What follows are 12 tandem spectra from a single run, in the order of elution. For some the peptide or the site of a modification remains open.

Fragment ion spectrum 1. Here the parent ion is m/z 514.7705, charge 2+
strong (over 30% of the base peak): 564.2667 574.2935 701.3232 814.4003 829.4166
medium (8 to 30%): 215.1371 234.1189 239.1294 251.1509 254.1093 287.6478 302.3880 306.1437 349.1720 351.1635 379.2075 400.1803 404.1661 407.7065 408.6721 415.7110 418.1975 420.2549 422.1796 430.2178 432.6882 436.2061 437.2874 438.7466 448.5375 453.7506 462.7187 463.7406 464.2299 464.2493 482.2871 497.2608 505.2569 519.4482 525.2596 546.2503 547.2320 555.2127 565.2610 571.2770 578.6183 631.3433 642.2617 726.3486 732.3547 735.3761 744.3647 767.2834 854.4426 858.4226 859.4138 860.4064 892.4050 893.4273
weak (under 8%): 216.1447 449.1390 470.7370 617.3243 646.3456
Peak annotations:
215.14,b2
349.17,y3
351.16,y6^2
379.21,internal-LHQ
407.71,y7^2
418.20,y4-H2O
436.21,y4
464.25,y8^2
546.25,y5-H2O
547.23,y5-NH3
564.27,y5
701.32,y6
814.40,y7
Matches:
1. TLLHQSSDK, 99%

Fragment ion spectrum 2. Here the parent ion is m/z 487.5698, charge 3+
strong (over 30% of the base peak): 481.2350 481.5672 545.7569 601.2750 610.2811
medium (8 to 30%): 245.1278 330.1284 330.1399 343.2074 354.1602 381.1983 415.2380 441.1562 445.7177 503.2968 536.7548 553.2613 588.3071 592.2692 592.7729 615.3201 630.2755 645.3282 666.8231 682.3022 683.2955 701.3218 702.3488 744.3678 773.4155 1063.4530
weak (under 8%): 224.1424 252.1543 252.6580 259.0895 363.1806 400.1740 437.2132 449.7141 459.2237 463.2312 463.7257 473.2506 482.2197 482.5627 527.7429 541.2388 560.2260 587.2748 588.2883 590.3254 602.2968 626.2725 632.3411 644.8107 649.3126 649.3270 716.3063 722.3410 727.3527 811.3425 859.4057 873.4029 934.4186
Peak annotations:
224.14,b2-H2O
252.15,y4^2
381.20,y6^2
445.72,y7^2
481.24,y8^2
481.57,precursor-H2O^3
503.30,y4
536.75,y9-H2O^2
545.76,y9^2
553.26,b5-H2O
601.28,y10-H2O^2
610.28,y10^2
615.32,y5-NH3
632.34,y5
666.82,y11^2
682.30,b6-H2O
683.30,b6-NH3
873.40,y7-NH3
Matches:
1. QLEEAEEESQRI, 99%

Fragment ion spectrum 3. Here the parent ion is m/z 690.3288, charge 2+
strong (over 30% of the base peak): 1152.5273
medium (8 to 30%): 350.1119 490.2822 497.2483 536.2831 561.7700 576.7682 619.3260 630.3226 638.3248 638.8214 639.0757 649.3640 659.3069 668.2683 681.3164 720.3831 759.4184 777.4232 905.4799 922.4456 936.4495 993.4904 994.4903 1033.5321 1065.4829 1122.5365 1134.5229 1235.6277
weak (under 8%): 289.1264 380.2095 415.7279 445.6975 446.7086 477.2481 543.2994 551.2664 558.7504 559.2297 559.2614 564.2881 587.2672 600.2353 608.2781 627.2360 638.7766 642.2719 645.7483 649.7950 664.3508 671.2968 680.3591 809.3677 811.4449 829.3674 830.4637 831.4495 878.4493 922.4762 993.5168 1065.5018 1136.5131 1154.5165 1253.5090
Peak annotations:
490.28,y4
559.23,b5
576.77,y10^2
619.33,y5
642.27,b6-H2O
681.32,precursor-H2O^2
720.38,y6
936.45,y8
1065.50,y9
1134.52,y10-H2O
1152.53,y10
Matches:
1. [Carbamidomethyl]-GLSEDTTEETLK, 75%

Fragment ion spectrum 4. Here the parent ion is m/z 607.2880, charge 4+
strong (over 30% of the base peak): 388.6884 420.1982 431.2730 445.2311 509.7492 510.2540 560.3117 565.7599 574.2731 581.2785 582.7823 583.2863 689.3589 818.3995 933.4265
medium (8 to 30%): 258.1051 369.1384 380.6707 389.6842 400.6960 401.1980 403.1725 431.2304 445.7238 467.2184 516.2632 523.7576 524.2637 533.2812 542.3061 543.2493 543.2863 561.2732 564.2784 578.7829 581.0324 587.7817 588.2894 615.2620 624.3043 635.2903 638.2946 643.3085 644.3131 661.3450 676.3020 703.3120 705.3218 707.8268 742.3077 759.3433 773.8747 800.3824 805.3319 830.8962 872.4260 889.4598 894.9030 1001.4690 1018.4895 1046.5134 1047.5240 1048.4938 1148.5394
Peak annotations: no assignments
Matches: unassigned

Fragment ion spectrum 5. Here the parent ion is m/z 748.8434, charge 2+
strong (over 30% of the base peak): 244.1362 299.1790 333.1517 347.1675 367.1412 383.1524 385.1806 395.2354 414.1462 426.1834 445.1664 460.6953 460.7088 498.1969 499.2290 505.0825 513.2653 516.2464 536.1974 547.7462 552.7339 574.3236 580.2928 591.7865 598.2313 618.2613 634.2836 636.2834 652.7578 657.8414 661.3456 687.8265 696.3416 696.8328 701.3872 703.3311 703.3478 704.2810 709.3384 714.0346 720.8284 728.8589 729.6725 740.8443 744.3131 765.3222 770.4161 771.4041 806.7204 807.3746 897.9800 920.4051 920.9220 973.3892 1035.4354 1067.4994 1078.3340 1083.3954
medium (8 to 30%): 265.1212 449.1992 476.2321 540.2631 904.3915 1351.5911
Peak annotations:
634.28,b6
704.28,b7-NH3
920.41,b9
1035.44,b10
Matches:
1. NM[Oxidation]ITGTSQADC[Carbamidomethyl]AVL, 50%

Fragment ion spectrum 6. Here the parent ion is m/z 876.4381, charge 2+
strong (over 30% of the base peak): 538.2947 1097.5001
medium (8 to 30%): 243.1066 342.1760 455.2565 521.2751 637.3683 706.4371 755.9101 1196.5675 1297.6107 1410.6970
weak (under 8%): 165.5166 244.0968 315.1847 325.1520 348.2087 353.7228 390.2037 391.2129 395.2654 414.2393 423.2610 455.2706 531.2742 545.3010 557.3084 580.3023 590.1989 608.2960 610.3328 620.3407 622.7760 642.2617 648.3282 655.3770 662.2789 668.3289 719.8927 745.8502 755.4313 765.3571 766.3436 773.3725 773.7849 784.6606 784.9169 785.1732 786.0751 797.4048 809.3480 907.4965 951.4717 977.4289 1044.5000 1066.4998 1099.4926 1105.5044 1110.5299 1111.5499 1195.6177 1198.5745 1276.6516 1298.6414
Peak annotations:
243.11,b2
325.15,b3-NH3
342.18,b3
390.20,y3
455.26,b4
538.29,b5-H2O
637.37,b6-H2O
655.38,b6
766.34,y6
1097.50,y9
1196.57,y10
1297.61,y11
1410.70,y12
Matches:
1. [Carbamidomethyl]-NAVITVPAYFNDSQR, 70%

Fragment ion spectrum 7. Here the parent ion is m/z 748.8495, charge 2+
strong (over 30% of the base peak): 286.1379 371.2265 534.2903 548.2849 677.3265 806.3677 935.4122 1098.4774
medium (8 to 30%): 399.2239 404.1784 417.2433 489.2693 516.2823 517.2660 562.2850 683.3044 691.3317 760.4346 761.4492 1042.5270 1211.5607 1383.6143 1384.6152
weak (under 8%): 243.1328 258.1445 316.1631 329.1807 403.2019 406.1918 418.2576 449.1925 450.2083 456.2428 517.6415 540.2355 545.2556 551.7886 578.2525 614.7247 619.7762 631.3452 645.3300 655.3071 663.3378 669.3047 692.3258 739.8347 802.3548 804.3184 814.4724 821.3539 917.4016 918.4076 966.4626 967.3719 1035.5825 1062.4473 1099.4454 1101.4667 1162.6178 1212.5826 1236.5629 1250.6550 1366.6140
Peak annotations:
243.13,y2-H2O
258.14,a3
286.14,b3
371.23,a4
399.22,b4
417.24,y3
534.29,a5
548.28,y4
562.29,b5
663.34,a6
677.33,y5
683.30,b11^2
691.33,b6
739.83,precursor-H2O^2
802.35,b7-H2O
806.37,y6
917.40,y7-H2O
935.41,y7
1062.45,b9-H2O
1098.48,y8
1211.56,y9
1236.56,b10
1383.61,y11
1384.62,y11 isotope
Matches:
1. LGDLYEEEMREL, 99%

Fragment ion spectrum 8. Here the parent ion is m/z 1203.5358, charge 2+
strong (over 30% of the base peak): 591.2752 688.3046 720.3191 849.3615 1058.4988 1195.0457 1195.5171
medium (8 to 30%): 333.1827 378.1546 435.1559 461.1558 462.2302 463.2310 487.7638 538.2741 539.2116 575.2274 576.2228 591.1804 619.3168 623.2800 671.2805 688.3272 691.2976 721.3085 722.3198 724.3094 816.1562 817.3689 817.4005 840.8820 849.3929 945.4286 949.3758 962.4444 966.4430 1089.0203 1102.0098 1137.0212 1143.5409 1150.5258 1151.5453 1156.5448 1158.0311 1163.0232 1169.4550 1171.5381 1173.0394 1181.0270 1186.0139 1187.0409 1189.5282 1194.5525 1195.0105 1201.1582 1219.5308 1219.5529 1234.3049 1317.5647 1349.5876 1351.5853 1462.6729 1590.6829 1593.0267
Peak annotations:
462.23,y4
575.23,b4
591.28,y5
671.28,b5-NH3
688.30,b5
720.32,y6
849.36,y7
945.43,y8-NH3
962.44,y8
1058.50,b8
1171.54,precursor-CH4SO^2
1194.55,precursor-H2O^2
1195.05,precursor-H2O^2 isotope
1219.55,y10
Matches:
1. [Carbamidomethyl]-M[Oxidation]QQNIQELEEQLEEEESAR, 75%

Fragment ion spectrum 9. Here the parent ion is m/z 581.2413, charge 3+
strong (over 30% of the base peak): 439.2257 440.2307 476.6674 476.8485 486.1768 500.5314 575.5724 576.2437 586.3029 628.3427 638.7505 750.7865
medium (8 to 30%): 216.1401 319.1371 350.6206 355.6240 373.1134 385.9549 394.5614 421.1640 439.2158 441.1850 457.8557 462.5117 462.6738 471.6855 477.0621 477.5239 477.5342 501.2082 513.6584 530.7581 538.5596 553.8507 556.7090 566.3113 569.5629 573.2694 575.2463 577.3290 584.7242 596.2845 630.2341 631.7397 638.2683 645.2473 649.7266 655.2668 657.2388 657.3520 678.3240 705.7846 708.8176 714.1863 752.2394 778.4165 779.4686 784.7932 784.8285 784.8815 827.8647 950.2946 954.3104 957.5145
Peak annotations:
439.23,y3
500.53,y11^3
575.25,precursor-H2O^3
575.57,precursor-NH3^3
584.72,y8^2
586.30,y4
657.24,y9-H2O^2
705.78,y10-H2O^2
Matches:
1. ELAPYDENWFYTR and a calcium ion in place of two protons (+37.947 Da), position not fixed by the fragments, 25%

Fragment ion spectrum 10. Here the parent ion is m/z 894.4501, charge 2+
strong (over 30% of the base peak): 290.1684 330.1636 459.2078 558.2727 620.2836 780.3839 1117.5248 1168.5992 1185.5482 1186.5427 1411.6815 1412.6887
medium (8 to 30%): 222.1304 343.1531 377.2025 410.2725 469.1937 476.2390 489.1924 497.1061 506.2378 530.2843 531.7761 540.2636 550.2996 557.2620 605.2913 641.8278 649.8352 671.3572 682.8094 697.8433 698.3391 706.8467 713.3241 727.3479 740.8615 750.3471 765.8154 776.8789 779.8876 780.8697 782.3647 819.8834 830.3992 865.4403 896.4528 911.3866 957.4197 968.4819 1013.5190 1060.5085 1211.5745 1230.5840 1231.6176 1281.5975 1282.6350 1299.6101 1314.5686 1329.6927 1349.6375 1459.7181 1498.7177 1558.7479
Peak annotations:
290.17,y3
330.16,b3
377.20,y4
459.21,b4
506.24,y5
530.28,a5
540.26,b5-H2O
558.27,b5
620.28,y6
641.83,b12^2
671.36,b6
697.84,b13-NH3^2
698.34,b13-NH3^2 isotope
740.86,b14-H2O^2
819.88,b16-H2O^2
865.44,b8
1060.51,y10
1117.52,y11
1168.60,b11
1282.64,b12
1329.69,y13
1411.68,b13
1412.69,b13 isotope
1498.72,b14
Matches:
1. TVEEVLGHFGVNESTGL, 99%

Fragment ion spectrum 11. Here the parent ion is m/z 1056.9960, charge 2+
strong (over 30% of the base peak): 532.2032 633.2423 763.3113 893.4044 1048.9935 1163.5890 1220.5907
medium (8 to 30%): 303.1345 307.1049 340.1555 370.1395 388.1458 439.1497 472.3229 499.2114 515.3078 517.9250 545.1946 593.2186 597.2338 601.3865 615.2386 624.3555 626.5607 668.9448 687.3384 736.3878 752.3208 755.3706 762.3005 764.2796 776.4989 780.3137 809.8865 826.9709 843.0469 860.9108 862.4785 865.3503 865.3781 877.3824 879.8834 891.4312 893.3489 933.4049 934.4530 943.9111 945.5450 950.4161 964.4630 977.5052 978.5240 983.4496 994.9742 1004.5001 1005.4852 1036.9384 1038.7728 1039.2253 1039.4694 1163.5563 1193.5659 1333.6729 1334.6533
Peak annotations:
388.15,internal-TNGD
472.32,y4
532.20,b5
615.24,b6-H2O
633.24,b6
752.32,a7
762.30,b7-H2O
780.31,b7
862.48,y7
893.40,b8
933.40,b9-NH3
934.45,y17^2
950.42,b9
977.51,y8
1163.56,y10
1220.59,y11
1333.67,y12
Matches:
1. [Carbamidomethyl]-STNGDTFLGGEDFDQALLR, 75%

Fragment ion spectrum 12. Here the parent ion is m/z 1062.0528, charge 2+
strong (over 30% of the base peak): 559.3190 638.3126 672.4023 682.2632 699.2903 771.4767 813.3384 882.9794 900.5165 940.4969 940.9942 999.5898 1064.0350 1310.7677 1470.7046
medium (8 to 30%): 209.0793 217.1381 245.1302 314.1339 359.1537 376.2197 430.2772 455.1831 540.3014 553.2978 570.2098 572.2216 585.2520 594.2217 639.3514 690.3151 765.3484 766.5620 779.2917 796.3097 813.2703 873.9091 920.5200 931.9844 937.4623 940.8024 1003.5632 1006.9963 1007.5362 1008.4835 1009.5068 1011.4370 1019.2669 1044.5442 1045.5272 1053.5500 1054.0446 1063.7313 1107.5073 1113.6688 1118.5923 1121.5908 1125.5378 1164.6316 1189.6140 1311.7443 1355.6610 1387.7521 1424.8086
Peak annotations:
359.15,b3
430.28,y4
540.30,internal-PTLVE
559.32,y5
585.25,b5
672.40,y6
682.26,b6-NH3
699.29,b6
771.48,y7
796.31,b7-NH3
813.34,b7
882.98,y16^2
900.52,y8
931.98,y17-NH3^2
940.50,y17^2
940.99,y17^2 isotope
999.59,y9
1011.44,b9
1053.55,precursor-NH3^2
1054.04,precursor-NH3^2 isotope
1310.77,y12
1424.81,y13
Matches:
1. [Carbamidomethyl]-SVDPENNPTLVEVLEGVVR, 60%

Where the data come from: Organism(s): Homo sapiens. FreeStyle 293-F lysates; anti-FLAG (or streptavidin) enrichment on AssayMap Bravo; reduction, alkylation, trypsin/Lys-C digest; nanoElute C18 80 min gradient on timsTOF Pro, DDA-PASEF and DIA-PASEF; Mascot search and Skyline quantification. Sample conditions: strain: FreeStyle 293-F; material: cells; treatment: glucagon (1-29); dose: 1 µM; time: 10 min. The protein sample was treated with trypsin for digestion.